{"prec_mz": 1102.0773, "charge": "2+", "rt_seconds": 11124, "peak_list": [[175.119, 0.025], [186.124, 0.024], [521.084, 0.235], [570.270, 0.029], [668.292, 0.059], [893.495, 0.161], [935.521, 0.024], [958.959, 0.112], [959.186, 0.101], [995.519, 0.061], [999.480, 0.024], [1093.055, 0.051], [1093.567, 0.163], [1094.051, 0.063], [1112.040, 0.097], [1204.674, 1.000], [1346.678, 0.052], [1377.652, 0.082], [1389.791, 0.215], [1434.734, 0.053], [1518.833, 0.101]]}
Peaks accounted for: {"y(1) +R": 175.119, "y(4) +YTM": 570.270, "y(7) +PLI": 893.495, "y(10) +PTL": 1204.674, "y(12) +GK": 1389.791, "y(13) +E": 1518.833, "y(18) 2+": 995.519, "b(10)": 999.480, "b(7)-NH3": 668.292, "a(2)": 186.124, "precursor-NH3 2+": 1093.567}
Call: NVGDDLAEGKPTLPLIYTMR (prob. 90%)
Modified residues: none
Calculated monoisotopic mass: 2202.1355 Da
Error: +2.1 ppm
Share of listed intensity explained: 68%
Bonds covered: 7 of 19
Precursor neutral mass: 2202.140 Da

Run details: The sample comes from Pseudomonas putida KT2440. The sample: strain: PaW85 (KT2440 isogenic); material: whole cells; genotype: truA deletion; medium: M9 glucose + casamino acids; time: mid-log phase. Cleaved with trypsin. Instrument of acquisition: LTQ Orbitrap XL.